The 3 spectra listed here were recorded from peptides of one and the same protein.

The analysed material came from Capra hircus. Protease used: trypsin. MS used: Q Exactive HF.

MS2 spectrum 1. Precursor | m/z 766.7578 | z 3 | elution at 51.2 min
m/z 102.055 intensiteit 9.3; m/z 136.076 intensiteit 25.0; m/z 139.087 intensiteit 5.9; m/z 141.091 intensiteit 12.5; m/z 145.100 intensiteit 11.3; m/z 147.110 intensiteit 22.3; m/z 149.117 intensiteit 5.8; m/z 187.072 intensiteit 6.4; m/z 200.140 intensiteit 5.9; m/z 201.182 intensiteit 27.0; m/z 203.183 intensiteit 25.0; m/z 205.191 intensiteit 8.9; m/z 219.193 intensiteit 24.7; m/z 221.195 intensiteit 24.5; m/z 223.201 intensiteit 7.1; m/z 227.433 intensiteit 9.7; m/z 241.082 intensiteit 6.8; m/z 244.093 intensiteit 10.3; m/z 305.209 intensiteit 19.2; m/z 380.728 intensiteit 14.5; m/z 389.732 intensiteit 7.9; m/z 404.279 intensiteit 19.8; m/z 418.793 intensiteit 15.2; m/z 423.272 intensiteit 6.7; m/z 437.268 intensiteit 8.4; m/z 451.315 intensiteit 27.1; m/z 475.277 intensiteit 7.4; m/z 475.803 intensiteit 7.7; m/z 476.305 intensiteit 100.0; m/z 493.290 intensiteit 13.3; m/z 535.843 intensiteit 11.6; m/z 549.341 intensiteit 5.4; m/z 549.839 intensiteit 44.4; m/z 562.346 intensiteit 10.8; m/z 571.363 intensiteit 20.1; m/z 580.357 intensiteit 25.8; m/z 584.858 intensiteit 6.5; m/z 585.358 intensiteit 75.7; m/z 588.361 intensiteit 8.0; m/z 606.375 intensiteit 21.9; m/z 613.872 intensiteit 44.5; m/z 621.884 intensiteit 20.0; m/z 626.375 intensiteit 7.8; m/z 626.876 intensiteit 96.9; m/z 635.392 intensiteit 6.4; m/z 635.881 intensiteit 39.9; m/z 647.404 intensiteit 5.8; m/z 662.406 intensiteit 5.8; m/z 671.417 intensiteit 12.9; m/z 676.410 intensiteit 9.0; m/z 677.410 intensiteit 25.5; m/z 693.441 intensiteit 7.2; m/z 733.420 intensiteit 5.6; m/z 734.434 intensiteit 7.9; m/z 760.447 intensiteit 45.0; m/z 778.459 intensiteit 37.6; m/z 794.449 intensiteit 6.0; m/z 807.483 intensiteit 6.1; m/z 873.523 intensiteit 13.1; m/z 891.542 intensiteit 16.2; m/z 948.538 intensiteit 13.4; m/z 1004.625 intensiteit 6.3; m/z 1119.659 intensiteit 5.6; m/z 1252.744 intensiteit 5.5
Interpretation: (itraq8)-TSLATILDGGEENLEK(itraq8)
Est. probability: 0.99
Labelled peaks:
m/z 102.055: E immonium
m/z 244.093: internal GGE
m/z 305.209: intact tag
m/z 451.315: y1
m/z 475.277: b2-H2O
m/z 493.290: b2
m/z 562.346: y2-H2O
m/z 580.357: y2
m/z 588.361: b3-H2O
m/z 606.375: b3
m/z 676.410: y3-NH3
m/z 677.410: b4
m/z 693.441: y3
m/z 760.447: b5-H2O
m/z 778.459: b5
m/z 807.483: y4
m/z 873.523: b6-H2O
m/z 891.542: b6
m/z 1004.625: b7
m/z 1119.659: b8

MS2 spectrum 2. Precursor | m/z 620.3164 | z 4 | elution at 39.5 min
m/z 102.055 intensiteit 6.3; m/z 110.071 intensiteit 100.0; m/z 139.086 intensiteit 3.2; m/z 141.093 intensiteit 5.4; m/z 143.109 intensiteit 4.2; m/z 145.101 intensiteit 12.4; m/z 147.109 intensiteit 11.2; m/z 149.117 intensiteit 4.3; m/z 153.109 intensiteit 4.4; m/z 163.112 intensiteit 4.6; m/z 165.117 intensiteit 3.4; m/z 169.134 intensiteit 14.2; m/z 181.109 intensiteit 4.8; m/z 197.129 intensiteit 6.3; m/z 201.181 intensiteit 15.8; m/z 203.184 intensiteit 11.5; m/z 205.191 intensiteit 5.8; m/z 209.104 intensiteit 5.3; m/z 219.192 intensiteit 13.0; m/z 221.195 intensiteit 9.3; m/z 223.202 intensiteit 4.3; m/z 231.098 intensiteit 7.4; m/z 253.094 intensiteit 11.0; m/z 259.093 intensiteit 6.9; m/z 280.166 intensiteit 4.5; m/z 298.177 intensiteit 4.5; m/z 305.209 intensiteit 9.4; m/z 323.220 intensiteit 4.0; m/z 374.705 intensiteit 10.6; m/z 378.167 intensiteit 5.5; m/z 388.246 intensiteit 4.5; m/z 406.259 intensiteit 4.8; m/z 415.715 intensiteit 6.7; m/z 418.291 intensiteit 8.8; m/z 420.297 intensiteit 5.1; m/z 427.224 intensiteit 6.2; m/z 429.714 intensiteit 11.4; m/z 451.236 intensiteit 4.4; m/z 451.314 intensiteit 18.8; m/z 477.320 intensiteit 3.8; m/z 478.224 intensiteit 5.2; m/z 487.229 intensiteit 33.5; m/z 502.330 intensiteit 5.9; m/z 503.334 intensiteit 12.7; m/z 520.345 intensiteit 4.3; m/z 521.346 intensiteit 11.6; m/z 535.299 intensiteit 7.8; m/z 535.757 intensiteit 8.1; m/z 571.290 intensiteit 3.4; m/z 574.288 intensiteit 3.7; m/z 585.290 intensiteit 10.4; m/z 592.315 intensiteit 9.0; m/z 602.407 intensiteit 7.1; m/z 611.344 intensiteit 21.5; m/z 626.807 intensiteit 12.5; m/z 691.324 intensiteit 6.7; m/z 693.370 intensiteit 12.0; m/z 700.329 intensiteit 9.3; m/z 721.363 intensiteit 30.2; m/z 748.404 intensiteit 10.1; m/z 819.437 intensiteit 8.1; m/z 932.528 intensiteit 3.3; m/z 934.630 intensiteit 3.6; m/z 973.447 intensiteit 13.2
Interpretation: (itraq8)-TEGEHDPVTEFIAHC(cam)K(itraq8)
Est. probability: 0.99
Labelled peaks:
m/z 102.055: E immonium
m/z 110.071: H immonium
m/z 169.134: internal PV-CO
m/z 181.109: internal AH-CO
m/z 197.129: internal PV
m/z 209.104: internal AH
m/z 231.098: internal TE
m/z 253.094: internal HD
m/z 280.166: internal PVT-H2O
m/z 298.177: internal PVT
m/z 305.209: intact tag
m/z 374.705: y3^2
m/z 378.167: internal TEF
m/z 406.259: b1
m/z 429.714: b5^2
m/z 451.314: y1
m/z 478.224: b6-H2O^2
m/z 487.229: b6^2
m/z 535.299: b2
m/z 535.757: b7^2
m/z 574.288: internal PVTEF
m/z 585.290: b8^2
m/z 592.315: b3
m/z 611.344: y2
m/z 626.807: b9-H2O^2
m/z 691.324: b10-H2O^2
m/z 693.370: a4
m/z 700.329: b10^2
m/z 721.363: b4
m/z 748.404: y3
m/z 819.437: y4
m/z 932.528: y5
m/z 973.447: b6

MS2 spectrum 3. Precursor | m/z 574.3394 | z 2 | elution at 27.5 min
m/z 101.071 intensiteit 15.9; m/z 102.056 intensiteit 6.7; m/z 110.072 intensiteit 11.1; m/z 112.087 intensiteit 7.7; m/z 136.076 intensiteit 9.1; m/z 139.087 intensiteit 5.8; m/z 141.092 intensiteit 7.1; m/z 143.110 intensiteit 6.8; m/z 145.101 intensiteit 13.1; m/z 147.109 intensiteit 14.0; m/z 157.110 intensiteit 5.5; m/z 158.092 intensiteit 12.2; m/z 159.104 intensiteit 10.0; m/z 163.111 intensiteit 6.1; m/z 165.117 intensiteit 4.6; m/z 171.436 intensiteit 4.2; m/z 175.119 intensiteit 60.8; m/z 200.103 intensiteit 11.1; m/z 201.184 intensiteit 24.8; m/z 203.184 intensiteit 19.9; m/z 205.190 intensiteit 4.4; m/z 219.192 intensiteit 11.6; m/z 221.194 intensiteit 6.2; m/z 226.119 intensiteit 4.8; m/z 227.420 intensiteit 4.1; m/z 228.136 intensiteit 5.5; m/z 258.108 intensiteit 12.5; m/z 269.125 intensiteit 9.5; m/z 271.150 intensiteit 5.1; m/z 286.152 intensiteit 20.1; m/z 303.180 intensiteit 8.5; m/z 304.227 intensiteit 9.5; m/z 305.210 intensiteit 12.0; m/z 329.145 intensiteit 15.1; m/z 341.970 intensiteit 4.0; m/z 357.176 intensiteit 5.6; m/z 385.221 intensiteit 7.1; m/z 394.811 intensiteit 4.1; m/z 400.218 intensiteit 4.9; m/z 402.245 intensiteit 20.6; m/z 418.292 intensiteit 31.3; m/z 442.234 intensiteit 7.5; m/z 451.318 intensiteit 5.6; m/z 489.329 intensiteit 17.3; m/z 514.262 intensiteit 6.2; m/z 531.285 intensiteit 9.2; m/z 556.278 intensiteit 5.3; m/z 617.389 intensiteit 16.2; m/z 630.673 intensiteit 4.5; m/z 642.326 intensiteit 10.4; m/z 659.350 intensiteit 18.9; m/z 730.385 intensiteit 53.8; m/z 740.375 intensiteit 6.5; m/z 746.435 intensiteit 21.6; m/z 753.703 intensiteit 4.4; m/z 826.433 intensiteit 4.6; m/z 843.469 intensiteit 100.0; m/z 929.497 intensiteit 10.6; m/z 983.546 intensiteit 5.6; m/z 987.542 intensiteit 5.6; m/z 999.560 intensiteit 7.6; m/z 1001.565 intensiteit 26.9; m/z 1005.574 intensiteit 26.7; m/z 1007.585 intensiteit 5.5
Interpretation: (itraq8)-IAQEVQR
Est. probability: 0.99
Labelled peaks:
m/z 101.071: Q immonium
m/z 102.056: E immonium
m/z 112.087: R-NH3 immonium
m/z 157.110: y1-H2O
m/z 158.092: y1-NH3
m/z 175.119: y1
m/z 286.152: y2-NH3
m/z 303.180: y2
m/z 305.210: intact tag
m/z 329.145: internal AQE
m/z 357.176: y6-NH3^2
m/z 385.221: y3-NH3
m/z 402.245: y3
m/z 418.292: b1
m/z 489.329: b2
m/z 514.262: y4-NH3
m/z 531.285: y4
m/z 617.389: b3
m/z 642.326: y5-NH3
m/z 659.350: y5
m/z 730.385: y6
m/z 746.435: b4

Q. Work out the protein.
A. Negative elongation factor complex member C/D (NELFCD, A0A452FK38).

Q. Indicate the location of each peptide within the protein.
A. TSLATILDGGEENLEK (206-221), IAQEVQR (260-266), TEGEHDPVTEFIAHCK (567-582).

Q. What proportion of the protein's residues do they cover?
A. Coverage = 39/589 residues = 7%.